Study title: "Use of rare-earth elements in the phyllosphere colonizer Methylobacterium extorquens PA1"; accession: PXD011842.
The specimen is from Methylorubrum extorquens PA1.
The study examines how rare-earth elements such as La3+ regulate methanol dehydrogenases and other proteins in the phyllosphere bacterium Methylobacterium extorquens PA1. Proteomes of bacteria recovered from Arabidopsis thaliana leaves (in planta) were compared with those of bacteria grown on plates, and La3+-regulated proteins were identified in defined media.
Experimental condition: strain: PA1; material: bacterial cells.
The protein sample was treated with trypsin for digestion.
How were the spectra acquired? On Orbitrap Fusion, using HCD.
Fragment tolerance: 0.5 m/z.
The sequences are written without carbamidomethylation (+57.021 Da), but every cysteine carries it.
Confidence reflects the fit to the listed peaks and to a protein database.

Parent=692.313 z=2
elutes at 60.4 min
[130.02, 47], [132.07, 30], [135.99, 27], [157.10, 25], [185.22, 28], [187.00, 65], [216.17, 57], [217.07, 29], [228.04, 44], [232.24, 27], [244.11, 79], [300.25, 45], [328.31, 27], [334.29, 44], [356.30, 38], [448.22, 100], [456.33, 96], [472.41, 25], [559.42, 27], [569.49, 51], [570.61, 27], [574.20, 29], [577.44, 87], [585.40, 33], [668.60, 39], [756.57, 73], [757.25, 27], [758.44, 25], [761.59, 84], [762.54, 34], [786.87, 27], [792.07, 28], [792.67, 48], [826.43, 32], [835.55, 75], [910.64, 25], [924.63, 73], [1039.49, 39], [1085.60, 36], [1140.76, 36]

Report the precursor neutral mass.
1382.611 Da, from (m/z − 1.00728) × 2.

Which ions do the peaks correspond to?
ion	m/z
imm Y	135.99
y1-H2O	157.10
a2	216.17
y2	232.24
b2	244.11
b3-NH3	328.31
y4	448.22
y5-H2O	559.42
y5	577.44
y7	761.59
y7+i	762.54
y8	924.63
y9	1039.49
y10	1140.76

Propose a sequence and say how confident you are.
#1 GWTDYALESEGR - 99%